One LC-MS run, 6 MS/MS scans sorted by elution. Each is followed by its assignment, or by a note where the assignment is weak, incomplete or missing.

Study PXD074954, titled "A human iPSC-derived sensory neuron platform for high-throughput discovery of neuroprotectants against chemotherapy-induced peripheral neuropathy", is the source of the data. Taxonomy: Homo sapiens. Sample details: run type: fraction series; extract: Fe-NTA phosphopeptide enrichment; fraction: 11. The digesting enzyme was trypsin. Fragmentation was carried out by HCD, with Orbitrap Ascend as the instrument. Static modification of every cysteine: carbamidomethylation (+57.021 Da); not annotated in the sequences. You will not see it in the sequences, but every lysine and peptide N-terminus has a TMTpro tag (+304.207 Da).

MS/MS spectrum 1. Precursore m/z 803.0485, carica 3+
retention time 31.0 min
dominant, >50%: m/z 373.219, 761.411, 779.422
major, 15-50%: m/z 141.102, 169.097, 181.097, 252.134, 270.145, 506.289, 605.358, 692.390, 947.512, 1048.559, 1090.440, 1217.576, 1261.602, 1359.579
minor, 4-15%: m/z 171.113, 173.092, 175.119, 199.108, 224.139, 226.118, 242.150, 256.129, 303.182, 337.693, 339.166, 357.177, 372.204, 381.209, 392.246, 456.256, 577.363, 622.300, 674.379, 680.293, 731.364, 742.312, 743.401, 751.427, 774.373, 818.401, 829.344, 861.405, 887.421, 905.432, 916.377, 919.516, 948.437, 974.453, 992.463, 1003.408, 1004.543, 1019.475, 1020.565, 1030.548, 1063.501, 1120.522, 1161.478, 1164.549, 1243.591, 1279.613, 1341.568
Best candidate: SNVSSPATPTASSSSSTT[Phospho]PTR, high
Modified residues: phosphorylation on T18
Elemental formula: C88[13C]7H161N26[15N]2O42P
Backbone bonds with an ion: 15 of 20
From protein: TP53-binding protein 1 (TP53BP1, Q12888)
Labelled peaks:
175.12 → y1
373.22 → y3
742.31 → y6
829.34 → y7
916.38 → y8
1003.41 → y9
1090.44 → y10
1161.48 → y11
1359.58 → y13
680.29 → y13^2+
392.25 → b1
506.29 → b2
605.36 → b3
692.39 → b4
779.42 → b5
947.51 → b7
1048.56 → b8
456.26 → y4-98
731.36 → y7-98
818.40 → y8-98
905.43 → y9-98
992.46 → y10-98
1063.50 → y11-98
1164.55 → y12-98
1261.60 → y13-98
1341.57 → y13-18
674.38 → b4-18
761.41 → b5-18
1030.55 → b8-18
577.36 → a3
751.43 → a5
919.52 → a7
1020.57 → a8
141.10 → int. PA-28
169.10 → int. PA
171.11 → int. TP-28
173.09 → int. AT
181.10 → int. TP-18
199.11 → int. TP
252.13 → int. PAT-18
256.13 → int. SPA
270.15 → int. PAT
357.18 → int. SPAT

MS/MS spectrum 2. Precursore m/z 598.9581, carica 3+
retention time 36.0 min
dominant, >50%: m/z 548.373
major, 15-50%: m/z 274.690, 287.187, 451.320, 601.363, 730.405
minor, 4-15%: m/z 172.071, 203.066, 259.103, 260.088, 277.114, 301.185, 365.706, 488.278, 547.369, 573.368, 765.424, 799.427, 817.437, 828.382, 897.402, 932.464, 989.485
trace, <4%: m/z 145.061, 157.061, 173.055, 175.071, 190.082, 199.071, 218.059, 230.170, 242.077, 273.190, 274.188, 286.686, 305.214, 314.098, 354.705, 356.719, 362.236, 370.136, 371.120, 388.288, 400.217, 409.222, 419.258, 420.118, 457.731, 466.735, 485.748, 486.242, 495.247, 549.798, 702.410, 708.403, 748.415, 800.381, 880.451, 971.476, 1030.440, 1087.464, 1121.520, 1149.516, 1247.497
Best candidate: GGS[Phospho]LESDGCPK, very high
Modified residues: phosphorylation on S3
Elemental formula: C59[13C]14H122N15[15N]4O28PS
Backbone bonds with an ion: 8 of 10
From protein: Methyl-CpG-binding protein 2 (MECP2, P51608)
Labelled peaks:
451.32 → y1
548.37 → y2
274.69 → y2^2+
708.40 → y3
354.71 → y3^2+
765.42 → y4
880.45 → y5
362.24 → b1
419.26 → b2
828.38 → b5
1030.44 → b7
1087.46 → b8
1247.50 → b9
488.28 → b3-98
601.36 → b4-98
730.41 → b5-98
817.44 → b6-98
897.40 → b6-18
932.46 → b7-98
989.49 → b8-98
1149.52 → b9-98
145.06 → int. DG-28
173.06 → int. DG
175.07 → int. SD-28
203.07 → int. SD
218.06 → int. GC
242.08 → int. SDG-18
260.09 → int. SDG
420.12 → int. SDGC
305.21 → intact tag

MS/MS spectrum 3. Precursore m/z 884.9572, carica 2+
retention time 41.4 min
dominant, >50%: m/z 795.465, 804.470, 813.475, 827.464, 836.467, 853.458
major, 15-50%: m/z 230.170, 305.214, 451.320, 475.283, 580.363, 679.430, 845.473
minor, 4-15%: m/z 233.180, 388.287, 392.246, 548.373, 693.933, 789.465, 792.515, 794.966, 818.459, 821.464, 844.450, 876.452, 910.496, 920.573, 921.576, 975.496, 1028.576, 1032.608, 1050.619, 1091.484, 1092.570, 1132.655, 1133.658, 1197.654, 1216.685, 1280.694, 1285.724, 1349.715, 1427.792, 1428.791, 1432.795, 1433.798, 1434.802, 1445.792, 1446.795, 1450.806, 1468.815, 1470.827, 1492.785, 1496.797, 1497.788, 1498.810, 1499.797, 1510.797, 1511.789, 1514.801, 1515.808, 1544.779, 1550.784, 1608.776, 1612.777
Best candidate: ST[Phospho]M[Oxidation]EQLVEK, high
Modified residues: phosphorylation on T2 and oxidation on M3
Elemental formula: C60[13C]14H128N13[15N]4O27PS
Backbone bonds with an ion: 6 of 8
From protein: Myotubularin-related protein 13 (SBF2, Q86WG5)
Labelled peaks:
451.32 → y1
580.36 → y2
679.43 → y3
792.52 → y4
920.57 → y5
392.25 → b1
1132.66 → y7-64
475.28 → b2-98
305.21 → intact tag
921.58 → y5 isotope

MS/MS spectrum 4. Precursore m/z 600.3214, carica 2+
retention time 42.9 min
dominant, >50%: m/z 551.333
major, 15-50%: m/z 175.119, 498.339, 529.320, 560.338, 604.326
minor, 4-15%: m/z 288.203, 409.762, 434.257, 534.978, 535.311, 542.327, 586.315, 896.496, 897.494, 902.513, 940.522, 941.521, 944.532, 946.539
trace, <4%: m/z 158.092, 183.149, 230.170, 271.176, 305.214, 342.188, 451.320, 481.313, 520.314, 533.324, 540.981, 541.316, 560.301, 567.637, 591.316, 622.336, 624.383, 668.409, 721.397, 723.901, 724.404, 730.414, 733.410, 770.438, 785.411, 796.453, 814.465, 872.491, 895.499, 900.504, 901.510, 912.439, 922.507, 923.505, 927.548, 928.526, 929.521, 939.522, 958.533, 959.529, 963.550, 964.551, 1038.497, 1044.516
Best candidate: ETS[Phospho]PLLR, moderate; ETS[Phospho]PLIR, very low
Leucine and isoleucine cannot be told apart here.
Labelled peaks (first sequence):
175.12 → y1
288.20 → y2
498.34 → y4
434.26 → b1
912.44 → b5
158.09 → y1-17
271.18 → y2-17
481.31 → y4-17
668.41 → y6-98
604.33 → b3-98
814.47 → b5-98
927.55 → b6-98
551.33 → precursor-98^2+
591.32 → precursor-18^2+
305.21 → intact tag

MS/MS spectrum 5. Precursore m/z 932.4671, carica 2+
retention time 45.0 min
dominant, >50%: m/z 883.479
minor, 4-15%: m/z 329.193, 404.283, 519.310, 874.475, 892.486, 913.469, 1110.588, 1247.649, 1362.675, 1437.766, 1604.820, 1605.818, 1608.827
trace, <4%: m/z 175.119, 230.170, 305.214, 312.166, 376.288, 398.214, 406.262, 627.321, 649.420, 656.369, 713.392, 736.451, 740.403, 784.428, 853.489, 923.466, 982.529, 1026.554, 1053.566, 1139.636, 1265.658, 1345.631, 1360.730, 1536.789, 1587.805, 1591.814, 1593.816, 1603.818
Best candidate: VDHGAEIITQS[Phospho]PGR, very high
Modified residues: phosphorylation on S11
Elemental formula: C70[13C]7H128N21[15N]2O28P
Backbone bonds with an ion: 10 of 13
From protein: Microtubule-associated protein 2 (MAP2, P11137)
Labelled peaks:
175.12 → y1
329.19 → y3
1345.63 → y12
404.28 → b1
519.31 → b2
656.37 → b3
713.39 → b4
784.43 → b5
913.47 → b6
1026.55 → b7
1139.64 → b8
312.17 → y3-17
398.21 → y4-98
627.32 → y6-98
740.40 → y7-98
853.49 → y8-98
982.53 → y9-98
1053.57 → y10-98
1110.59 → y11-98
1247.65 → y12-98
1362.68 → y13-98
1437.77 → b11-98
376.29 → a1
883.48 → precursor-98^2+
923.47 → precursor-18^2+
305.21 → intact tag

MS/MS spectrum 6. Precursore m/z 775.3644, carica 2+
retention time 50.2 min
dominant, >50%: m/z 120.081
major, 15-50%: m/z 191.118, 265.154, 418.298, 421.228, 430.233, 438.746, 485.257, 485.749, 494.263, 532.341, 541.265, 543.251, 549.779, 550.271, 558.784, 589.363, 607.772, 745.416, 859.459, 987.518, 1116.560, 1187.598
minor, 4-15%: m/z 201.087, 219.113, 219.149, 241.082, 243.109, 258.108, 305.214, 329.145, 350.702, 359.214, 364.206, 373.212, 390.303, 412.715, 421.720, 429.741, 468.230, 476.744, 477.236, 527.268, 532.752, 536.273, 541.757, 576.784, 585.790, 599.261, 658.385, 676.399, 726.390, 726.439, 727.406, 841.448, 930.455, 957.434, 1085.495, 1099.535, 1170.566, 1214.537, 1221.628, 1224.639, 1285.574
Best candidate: INGSS[Phospho]NQEAFV, high; INGS[Phospho]SNQEAFV, very low
Localization is not certain.
Modified residues: phosphorylation on S5
Elemental formula: C57[13C]7H102N15[15N]2O25P
Backbone bonds with an ion: 8 of 10
From protein: Large neutral amino acids transporter small subunit 4 (SLC43A2, Q8N370)
Labelled peaks (first sequence):
265.15 → y2
418.30 → b1
532.34 → b2
589.36 → b3
676.40 → b4
957.43 → b6
1085.50 → b7
1214.54 → b8
1285.57 → b9
658.39 → b4-18
745.42 → b5-98
859.46 → b6-98
987.52 → b7-98
1116.56 → b8-98
1187.60 → b9-98
390.30 → a1
191.12 → int. AF-28
201.09 → int. EA
219.11 → int. AF
243.11 → int. NQ
258.11 → int. QE
329.15 → int. QEA
120.08 → immonium F
305.21 → intact tag